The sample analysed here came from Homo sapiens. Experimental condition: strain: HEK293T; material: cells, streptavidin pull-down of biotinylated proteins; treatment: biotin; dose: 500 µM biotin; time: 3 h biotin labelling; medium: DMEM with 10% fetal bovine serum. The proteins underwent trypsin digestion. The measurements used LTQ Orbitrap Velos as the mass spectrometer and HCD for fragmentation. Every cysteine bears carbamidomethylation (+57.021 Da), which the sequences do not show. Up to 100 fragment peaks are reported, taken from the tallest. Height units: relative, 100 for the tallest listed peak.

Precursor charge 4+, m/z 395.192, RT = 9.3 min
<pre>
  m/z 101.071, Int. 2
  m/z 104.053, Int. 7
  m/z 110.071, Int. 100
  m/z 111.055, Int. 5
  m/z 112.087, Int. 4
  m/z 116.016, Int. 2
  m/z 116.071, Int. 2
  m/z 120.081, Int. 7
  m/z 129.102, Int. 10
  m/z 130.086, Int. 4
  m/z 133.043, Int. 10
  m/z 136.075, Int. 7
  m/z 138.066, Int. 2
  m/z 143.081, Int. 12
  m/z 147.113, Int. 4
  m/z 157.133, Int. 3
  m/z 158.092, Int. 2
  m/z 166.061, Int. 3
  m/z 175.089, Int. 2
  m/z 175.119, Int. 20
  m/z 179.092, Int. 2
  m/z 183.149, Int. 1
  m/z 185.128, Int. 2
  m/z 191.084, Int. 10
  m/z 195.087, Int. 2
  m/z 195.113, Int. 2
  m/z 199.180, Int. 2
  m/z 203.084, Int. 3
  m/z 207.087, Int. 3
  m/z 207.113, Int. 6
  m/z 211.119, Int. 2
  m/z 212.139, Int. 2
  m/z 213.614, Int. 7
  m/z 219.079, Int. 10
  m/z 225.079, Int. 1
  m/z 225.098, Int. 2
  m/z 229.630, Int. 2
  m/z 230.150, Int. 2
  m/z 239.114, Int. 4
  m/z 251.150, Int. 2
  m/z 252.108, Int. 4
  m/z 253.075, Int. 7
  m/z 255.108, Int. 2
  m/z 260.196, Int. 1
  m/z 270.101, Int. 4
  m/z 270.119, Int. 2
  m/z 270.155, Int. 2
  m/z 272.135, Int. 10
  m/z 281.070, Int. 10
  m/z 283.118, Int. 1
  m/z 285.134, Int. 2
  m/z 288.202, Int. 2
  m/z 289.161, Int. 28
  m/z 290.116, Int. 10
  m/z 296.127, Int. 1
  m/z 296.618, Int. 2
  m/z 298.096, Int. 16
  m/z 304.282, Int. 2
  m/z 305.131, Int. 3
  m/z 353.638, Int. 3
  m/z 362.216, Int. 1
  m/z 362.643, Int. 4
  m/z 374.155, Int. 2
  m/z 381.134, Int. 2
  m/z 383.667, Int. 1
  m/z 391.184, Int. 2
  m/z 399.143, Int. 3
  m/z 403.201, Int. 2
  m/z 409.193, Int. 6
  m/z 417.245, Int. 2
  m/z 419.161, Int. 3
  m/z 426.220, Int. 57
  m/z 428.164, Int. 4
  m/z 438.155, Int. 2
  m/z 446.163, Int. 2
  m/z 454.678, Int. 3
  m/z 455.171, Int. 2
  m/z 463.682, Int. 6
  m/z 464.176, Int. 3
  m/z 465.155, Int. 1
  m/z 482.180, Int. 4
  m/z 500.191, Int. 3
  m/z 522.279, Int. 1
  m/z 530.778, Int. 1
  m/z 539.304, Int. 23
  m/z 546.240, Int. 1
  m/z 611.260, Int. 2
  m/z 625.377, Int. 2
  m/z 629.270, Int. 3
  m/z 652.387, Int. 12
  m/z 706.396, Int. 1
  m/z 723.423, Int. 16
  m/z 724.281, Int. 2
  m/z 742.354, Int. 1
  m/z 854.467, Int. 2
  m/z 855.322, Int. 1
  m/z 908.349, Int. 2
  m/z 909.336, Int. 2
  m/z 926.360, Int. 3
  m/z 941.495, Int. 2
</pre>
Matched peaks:
104.053 imm M
110.071 imm H
112.087 imm R-NH3
133.043 a1
157.133 int(AL-CO)
158.092 y1-NH3
175.089 int(MA-CO)
175.119 y1
185.128 int(AL)
191.084 int(SM-CO)
203.084 int(MA)
207.087 int(HS-H2O)
211.119 int(HT-CO)
213.614 y3++
219.079 int(SM)
225.098 int(HS)
239.114 int(HT)
251.150 int(IH)
252.108 int(HN)
270.101 a2
270.155 y4++
272.135 y2-NH3
289.161 y2
290.116 int(SMA)
298.096 b2
353.638 b6-H2O++
362.216 y6++
362.643 b6++
381.134 b3-H2O
399.143 b3
403.201 int(SMAL)
409.193 y3-NH3
419.161 b7-H2O++
426.220 y3
428.164 b7++
454.678 b8-H2O++
463.682 b8++
482.180 b4-H2O
500.191 b4
522.279 y4-NH3
530.778 y9-H2O++
539.304 y4
652.387 y5
706.396 y6-NH3
723.423 y6
724.281 b6
854.467 y7
855.322 b7
908.349 b8-H2O
926.360 b8
941.495 y8
Sequence: CHTTHSMALIHNR [secure, 99%]
Protein: DNA replication licensing factor MCM4 (MCM4, P33991)
Protein positions: 331-343
Precursor neutral mass: 1576.739 Da
Residues the ladder does not order: C1-H2